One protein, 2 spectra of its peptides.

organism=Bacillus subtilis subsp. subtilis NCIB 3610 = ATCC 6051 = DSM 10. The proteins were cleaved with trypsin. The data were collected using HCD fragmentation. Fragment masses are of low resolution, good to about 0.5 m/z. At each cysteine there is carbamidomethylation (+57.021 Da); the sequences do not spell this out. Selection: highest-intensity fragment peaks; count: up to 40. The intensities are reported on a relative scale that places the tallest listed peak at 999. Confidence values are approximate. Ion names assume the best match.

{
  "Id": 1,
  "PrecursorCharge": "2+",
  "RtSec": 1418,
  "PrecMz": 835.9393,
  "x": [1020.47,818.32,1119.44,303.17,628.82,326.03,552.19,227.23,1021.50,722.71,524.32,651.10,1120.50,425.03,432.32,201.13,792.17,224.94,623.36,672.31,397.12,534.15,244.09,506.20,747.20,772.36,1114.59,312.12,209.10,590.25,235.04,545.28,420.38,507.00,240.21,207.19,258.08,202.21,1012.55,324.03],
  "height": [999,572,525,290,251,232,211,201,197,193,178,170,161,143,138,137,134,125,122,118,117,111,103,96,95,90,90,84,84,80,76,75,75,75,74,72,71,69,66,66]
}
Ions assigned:
* 303.17 = y2
* 432.32 = y3
* 590.25 = y5
* 818.32 = y7
* 1020.47 = y9
* 1119.44 = y10
* 628.82 = y11^2
* 722.71 = y13^2
* 227.23 = b2
* 552.19 = b5
* 651.10 = b6
* 209.10 = b2-18
* 397.12 = b4-18
* 534.15 = b5-18
* 524.32 = a5
* 623.36 = a6
* 672.31 = y6-17 or y12^2
* 1021.50 = y9 M+1
* 1120.50 = y10 M+1
Best candidate: LITSHVSDEVSAEKR (99%)

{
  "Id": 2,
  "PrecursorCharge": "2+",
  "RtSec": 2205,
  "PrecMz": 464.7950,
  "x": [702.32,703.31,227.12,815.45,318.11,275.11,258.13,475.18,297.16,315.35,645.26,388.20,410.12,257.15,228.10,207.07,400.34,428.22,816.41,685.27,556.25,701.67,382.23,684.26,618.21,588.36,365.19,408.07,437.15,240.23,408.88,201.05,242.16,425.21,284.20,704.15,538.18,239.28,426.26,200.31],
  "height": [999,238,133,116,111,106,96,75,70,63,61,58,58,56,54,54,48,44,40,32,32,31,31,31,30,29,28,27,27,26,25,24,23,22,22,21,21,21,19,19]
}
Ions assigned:
* 275.11 = y2
* 388.20 = y3
* 475.18 = y4
* 588.36 = y5
* 645.26 = y6
* 702.32 = y7
* 815.45 = y8
* 227.12 = b2
* 284.20 = b3
* 257.15 = y2-18
* 258.13 = y2-17
* 684.26 = y7-18
* 685.27 = y7-17
* 703.31 = y7 M+1
* 816.41 = y8 M+1
Best candidate: LIGGLSLQK (99%)

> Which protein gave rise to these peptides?
Farnesyl diphosphate synthase (ispA, P54383).

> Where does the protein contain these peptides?
LITSHVSDEVSAEKR (125-139), LIGGLSLQK (273-281).

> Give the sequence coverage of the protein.
24 out of 296 residues (8%).